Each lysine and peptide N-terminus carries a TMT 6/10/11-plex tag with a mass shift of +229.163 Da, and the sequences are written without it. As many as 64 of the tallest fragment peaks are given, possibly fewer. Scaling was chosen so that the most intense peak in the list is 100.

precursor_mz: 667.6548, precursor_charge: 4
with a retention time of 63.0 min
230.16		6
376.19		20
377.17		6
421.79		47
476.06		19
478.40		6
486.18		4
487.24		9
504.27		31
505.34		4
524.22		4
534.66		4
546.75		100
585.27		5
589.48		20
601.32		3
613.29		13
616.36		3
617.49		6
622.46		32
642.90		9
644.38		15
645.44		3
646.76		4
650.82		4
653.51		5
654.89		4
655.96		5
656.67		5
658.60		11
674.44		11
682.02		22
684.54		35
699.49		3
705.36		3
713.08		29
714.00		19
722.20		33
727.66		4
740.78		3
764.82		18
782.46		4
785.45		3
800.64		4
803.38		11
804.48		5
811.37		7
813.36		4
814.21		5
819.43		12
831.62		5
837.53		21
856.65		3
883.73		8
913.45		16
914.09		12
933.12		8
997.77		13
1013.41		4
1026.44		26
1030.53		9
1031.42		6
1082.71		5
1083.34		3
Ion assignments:
* 376.19 = y1
* 504.27 = y2
* 617.49 = y3
* 674.44 = y4
* 803.38 = y5
* 1030.53 = y7
* 800.64 = y10^2
* 913.45 = y12^2
* 421.79 = b5^2
* 478.40 = b6^2
* 476.06 = b8^3
* 819.43 = b10^2
* 546.75 = b10^3
* 883.73 = b11^2
* 589.48 = b11^3
* 933.12 = b12^2
* 997.77 = b13^2
* 1026.44 = b14^2
* 684.54 = b14^3
* 1082.71 = b15^2
* 722.20 = b15^3
* 764.82 = b16^3
* 785.45 = y5-18
* 487.24 = a2 or y2-17
* 377.17 = y1 iso1
* 505.34 = y2 iso1
* 804.48 = y5 iso1
* 1031.42 = y7 iso1
Putative peptide: REVIDLLKPDQVEGIQK (prob. 0.99)
PTMs: only the fixed ones | Formula: C111[13C]12H210N27[15N]3O34 | Intensity explained: 63% | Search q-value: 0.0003 | Organism: Homo sapiens | Neutral mass: 2666.590 Da | Stretches of unproven order: R1-D5, P9-D10

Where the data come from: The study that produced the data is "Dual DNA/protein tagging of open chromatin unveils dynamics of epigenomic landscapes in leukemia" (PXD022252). Species sampled: Homo sapiens. Recorded for this sample: material: nuclear lysate; extract: streptavidin enrichment of biotin-tagged chromatin proteins. The proteins had been digested by trypsin. Fragmentation: CID; instrument: LTQ Orbitrap. Fragment tolerance: 0.5 m/z.